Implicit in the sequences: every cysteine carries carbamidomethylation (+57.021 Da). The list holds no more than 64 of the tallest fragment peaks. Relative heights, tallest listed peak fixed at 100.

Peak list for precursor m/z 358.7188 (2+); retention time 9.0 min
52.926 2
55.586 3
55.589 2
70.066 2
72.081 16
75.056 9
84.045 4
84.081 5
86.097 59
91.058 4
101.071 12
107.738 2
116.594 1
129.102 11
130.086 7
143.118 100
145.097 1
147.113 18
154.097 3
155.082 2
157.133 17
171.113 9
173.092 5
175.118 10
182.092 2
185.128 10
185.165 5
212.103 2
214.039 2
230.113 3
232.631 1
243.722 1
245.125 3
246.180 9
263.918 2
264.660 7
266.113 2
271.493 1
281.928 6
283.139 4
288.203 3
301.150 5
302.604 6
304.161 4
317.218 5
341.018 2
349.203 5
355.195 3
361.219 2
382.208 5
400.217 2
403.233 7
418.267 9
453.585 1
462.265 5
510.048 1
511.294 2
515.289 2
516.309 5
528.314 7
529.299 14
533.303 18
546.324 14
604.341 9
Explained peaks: 147.113 = y1, 246.180 = y2, 317.218 = y3, 418.267 = y4, 546.324 = y5, 171.113 = b2, 400.217 = b4, 129.102 = y1-H2O, 130.086 = y1-NH3, 528.314 = y5-H2O, 529.299 = y5-NH3, 264.660 = y5-H2O^2+, 382.208 = b4-H2O, 143.118 = a2, 145.097 = internal TA-CO, 155.082 = internal TA-H2O, 173.092 = internal TA, 212.103 = internal QT-H2O, 230.113 = internal QT, 283.139 = internal QTA-H2O, 301.150 = internal QTA, 72.081 = imm V, 84.045 = imm Q-NH3, 84.081 = imm K-NH3, 86.097 = imm L/I, 101.071 = imm Q
Interpretation: GIQTAVK
Confidence in the match: 98%
Alternative assignments: none in contention
Formula: C31H57N9O10
Matched intensity: 67%
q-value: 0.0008
Taxon: Aspergillus brasiliensis

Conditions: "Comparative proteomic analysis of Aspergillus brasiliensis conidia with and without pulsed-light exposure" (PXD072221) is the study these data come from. Species sampled: Aspergillus brasiliensis CBS 101740. The sample: strain: CBS 101740; material: conidia; treatment: untreated control; dose: 0 J/cm2. The enzyme used for digestion was trypsin. Measurements were performed with Q Exactive HF as the instrument.